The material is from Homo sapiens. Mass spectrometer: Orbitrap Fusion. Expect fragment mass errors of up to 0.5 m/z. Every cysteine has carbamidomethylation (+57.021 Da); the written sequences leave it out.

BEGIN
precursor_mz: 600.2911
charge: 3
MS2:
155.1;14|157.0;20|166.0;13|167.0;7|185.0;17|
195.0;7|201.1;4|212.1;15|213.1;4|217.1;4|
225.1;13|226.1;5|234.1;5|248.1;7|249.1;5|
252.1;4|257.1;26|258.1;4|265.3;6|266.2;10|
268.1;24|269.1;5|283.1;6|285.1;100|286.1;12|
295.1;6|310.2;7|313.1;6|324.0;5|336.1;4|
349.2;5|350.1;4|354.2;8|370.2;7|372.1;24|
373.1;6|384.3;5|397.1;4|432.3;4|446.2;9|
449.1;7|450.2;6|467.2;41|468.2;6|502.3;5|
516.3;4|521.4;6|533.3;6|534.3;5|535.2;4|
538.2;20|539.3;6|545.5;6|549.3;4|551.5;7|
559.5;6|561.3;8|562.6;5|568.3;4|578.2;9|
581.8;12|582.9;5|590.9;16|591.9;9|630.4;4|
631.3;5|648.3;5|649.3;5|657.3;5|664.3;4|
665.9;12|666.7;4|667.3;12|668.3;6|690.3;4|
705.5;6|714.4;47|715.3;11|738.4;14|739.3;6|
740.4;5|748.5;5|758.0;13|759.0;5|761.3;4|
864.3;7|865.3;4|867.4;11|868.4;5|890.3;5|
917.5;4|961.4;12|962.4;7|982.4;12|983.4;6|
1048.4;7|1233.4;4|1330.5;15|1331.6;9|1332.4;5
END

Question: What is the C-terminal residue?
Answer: K, that is, lysine.

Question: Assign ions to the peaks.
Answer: 155.1 is y1 +K[+8.0142], 283.1 is y2 +Q, 370.2 is y3 +S, 467.2 is y4 +P, 538.2 is y5 +A, 667.3 is y6 +E, 738.4 is y7 +A, 867.4 is y8 +E, 982.4 is y9 +D, 1330.5 is y12 +PDK[+8.0142], 665.9 is y12^2, 714.4 is y13^2 +P, 758.0 is y14^2 +S, 285.1 is b2 +FH, 372.1 is b3 +S, 631.3 is b11^2, 266.2 is y2-NH3, 268.1 is b2-NH3, 354.2 is b3-H2O, 257.1 is a2, 373.1 is b3 13C, 468.2 is y4 13C, 539.3 is y5 13C, 668.3 is y6 13C, 739.3 is y7 13C, 868.4 is y8 13C, 983.4 is y9 13C, 1331.6 is y12 13C

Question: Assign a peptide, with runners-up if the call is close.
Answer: FHSPPDK[+8.0142]DEAEAPSQK[+8.0142] [99%]

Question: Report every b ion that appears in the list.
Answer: b2, b3 and b11.

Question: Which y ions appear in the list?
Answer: y1, y2, y3, y4, y5, y6, y7, y8, y9, y12, y13 and y14.